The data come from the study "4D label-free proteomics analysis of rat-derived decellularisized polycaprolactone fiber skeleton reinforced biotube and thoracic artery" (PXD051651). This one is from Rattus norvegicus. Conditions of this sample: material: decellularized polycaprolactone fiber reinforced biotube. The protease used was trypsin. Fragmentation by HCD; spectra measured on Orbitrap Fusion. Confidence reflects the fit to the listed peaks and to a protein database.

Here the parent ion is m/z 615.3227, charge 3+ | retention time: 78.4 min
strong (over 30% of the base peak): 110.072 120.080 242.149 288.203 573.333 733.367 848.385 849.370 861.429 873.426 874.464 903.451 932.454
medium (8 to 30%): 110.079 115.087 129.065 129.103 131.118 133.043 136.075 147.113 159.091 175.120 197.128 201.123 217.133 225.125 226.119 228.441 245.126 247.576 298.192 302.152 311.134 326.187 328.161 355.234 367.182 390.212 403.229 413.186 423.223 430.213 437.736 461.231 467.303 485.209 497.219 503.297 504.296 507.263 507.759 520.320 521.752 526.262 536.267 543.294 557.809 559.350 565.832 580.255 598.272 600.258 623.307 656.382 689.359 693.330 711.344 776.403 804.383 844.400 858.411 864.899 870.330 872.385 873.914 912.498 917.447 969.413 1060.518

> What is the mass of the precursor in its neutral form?
It comes to 1842.946 Da, via (m/z − 1.00728) × 3.

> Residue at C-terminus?
R (arginine).

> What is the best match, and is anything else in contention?
LQLGMLQQAQC(+57.02)GLDLR
ID confidence: near certain

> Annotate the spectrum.
ion	m/z
Imm-C(cam)	133.043
y1	175.120
b2-NH3	225.125
b2	242.149
y2	288.203
int(LGM)	302.152
int(QQA)	328.161
b3	355.234
y6(2+)	367.182
y3	403.229
int(QLGM)	430.213
y9-H2O(2+)	521.752
b5-NH3	526.262
b5	543.294
y5	573.333
b6	656.382
y6	733.367
y7-NH3	844.400
y7	861.429
b8	912.498
y8	932.454
y9	1060.518

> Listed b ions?
b2, b3, b5, b6 and b8.